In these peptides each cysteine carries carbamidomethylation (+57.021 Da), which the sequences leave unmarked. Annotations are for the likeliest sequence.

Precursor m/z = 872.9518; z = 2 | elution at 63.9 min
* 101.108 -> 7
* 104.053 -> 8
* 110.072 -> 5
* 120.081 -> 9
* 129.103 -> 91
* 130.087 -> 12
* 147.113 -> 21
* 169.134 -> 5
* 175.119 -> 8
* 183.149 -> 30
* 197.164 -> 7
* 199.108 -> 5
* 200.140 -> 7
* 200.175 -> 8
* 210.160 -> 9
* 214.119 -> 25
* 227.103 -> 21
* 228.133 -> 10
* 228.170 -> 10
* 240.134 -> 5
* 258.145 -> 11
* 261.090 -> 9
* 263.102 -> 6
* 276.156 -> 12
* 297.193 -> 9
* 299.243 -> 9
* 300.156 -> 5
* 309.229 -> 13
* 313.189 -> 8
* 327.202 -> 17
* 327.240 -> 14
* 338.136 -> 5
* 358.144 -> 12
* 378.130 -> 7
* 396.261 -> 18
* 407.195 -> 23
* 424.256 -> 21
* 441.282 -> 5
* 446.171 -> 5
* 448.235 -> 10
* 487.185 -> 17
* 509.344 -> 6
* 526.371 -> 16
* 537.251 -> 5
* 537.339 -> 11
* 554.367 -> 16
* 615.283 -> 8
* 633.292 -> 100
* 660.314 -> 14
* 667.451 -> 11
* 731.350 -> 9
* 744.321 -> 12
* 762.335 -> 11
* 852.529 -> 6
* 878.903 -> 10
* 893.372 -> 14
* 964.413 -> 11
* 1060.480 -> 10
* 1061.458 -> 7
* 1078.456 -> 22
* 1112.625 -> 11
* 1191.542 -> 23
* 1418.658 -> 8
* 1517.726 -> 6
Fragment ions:
101.108,a1
104.053,Imm-M
129.103,y1-H2O
130.087,y1-NH3
147.113,y1
199.108,int EP-CO
200.140,int NI-CO
200.175,a2
210.160,b2-H2O
214.119,int VN
227.103,int EP
228.133,int NI
228.170,b2
258.145,y2-H2O
261.090,int ME
276.156,y2
299.243,a3
309.229,b3-H2O
313.189,int VVN
327.202,int VNI
327.240,b3
358.144,int MEP
407.195,y3
424.256,b4-NH3
441.282,b4
446.171,int NAME
487.185,int MEPE
526.371,a5
537.339,b5-NH3
554.367,b5
615.283,y5-H2O
633.292,y5
667.451,b6
744.321,y6-H2O
762.335,y6
852.529,b8
893.372,y7
964.413,y8
1078.456,y9
1191.542,y10
1418.658,y12
1517.726,y13
Matches: {"KVVNIINAMEPEMEK": "secure"}
Modifications: none | Elemental formula: C75H129N19O24S2 | Calculated mass: 1743.8899 Da | Share of listed intensity explained: 77% | Cleavages seen: 12 of 14 | Order not fixed by the main ion series: K1-V2, P11-E12

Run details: Proteins were proteolysed with trypsin. MS2 spectra: HCD, acquired on Q Exactive HF.